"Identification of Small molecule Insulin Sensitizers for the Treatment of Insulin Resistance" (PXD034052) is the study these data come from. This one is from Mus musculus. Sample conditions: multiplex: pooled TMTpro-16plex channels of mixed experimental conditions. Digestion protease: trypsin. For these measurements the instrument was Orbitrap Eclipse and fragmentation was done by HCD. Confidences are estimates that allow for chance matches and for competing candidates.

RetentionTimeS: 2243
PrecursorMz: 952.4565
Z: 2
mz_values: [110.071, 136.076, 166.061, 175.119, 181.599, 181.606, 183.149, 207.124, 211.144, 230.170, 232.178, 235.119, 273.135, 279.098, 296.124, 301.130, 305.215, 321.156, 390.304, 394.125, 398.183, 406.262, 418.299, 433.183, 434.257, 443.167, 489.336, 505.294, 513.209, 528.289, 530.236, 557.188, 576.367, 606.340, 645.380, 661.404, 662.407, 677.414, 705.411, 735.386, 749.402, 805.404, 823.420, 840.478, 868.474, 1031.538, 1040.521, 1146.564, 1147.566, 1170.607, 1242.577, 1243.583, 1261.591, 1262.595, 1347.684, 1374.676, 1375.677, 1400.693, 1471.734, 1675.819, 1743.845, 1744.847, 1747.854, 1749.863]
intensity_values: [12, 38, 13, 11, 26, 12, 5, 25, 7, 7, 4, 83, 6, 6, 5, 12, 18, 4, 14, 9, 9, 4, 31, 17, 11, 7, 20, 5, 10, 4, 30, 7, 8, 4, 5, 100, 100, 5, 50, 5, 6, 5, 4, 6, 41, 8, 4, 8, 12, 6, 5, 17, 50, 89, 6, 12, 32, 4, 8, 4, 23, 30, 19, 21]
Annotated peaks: 110.071 [imm H]; 136.076 [imm Y]; 279.098 [y2-17]; 296.124 [y2]; 305.215 [cleaved tag]; 390.304 [a1]; 394.125 [internal YDD]; 398.183 [internal PHY]; 418.299 [b1]; 433.183 [y3]; 489.336 [b2]; 513.209 [y4-17]; 530.236 [y4]; 557.188 [internal YYDD]; 576.367 [b3]; 677.414 [a4]; 705.411 [b4]; 840.478 [a5]; 868.474 [b5]; 1031.538 [b6]; 1146.564 [b7]; 1243.583 [b8-18]; 1261.591 [b8]; 1374.676 [b9]; 1471.734 [b10]
Rank 1: [+304.2071]-IASEYYDDLPHYN
Estimated confidence: secure, 99%
Modified residues: a TMTpro tag on the N-terminus | Elemental formula: C81[13C]7H123N17[15N]2O28 | Monoisotopic mass: 1902.8960 Da | Error: +1.3 ppm | Matched intensity: 38% | Bonds covered: 11 of 12 | Protein's organism: Mus musculus | Observed mass: 1902.898 Da | Specificity: one end was not made by the enzyme